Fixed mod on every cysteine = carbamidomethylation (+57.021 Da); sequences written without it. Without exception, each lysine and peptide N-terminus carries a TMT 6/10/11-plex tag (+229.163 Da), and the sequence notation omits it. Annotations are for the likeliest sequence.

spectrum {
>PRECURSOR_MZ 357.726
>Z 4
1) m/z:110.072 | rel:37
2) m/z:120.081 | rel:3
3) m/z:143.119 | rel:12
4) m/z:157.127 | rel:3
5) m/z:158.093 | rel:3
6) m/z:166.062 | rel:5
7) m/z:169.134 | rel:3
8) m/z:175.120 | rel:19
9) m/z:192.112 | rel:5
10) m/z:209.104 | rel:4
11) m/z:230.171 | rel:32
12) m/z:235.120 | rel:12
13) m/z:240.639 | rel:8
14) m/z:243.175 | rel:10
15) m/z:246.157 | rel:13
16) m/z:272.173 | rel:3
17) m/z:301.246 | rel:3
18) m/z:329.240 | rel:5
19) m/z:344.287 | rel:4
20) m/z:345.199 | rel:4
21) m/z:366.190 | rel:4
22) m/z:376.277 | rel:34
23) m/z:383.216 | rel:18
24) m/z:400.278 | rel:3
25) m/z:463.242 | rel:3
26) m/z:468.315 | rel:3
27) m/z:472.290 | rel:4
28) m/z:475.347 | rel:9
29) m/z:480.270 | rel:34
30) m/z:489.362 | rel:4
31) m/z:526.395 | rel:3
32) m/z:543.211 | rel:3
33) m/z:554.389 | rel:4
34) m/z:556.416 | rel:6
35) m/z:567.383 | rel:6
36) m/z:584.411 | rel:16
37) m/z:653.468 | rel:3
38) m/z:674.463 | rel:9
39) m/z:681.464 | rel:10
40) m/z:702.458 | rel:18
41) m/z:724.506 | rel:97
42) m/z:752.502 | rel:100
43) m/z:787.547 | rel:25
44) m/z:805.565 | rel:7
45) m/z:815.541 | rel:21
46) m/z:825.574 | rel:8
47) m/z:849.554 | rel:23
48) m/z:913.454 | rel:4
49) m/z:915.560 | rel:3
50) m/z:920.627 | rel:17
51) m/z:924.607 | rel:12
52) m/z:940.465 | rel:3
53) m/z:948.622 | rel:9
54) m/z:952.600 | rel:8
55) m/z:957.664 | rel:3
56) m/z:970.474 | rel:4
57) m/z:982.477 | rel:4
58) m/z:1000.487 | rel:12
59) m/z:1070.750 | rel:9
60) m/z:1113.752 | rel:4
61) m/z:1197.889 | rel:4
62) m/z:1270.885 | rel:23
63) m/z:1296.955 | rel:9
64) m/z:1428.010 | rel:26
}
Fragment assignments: [(175.120, "y1 +R"), (246.157, "y2 +A"), (383.216, "y3 +H"), (192.112, "y3++"), (480.270, "y4 +P"), (240.639, "y4++"), (329.240, "b1 +V"), (243.175, "b2++ +R"), (584.411, "b3 +V"), (681.464, "b4 +P"), (752.502, "b5 +A"), (849.554, "b6 +P"), (948.622, "b7 +V"), (158.093, "y1-NH3"), (366.190, "y3-NH3"), (463.242, "y4-NH3"), (468.315, "b2-NH3"), (567.383, "b3-NH3"), (301.246, "a1"), (556.416, "a3"), (653.468, "a4"), (724.506, "a5"), (920.627, "a7"), (209.104, "int. HA"), (235.120, "int. PH"), (110.072, "immonium H"), (230.171, "cleaved tag")]
Possible identities:
#1 VRVPAPVPHAR (confidence 0.99)
Bond coverage: 10 of 10; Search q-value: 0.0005; Protein's organism: Cupriavidus necator; Precursor neutral mass: 1426.875 Da; Stretches of unproven order: none

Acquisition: The sample was obtained from Cupriavidus necator H16. Digestion was done with trypsin. The data come from Q Exactive. Where isotope peaks gave a fragment's charge, it was converted to its singly charged m/z.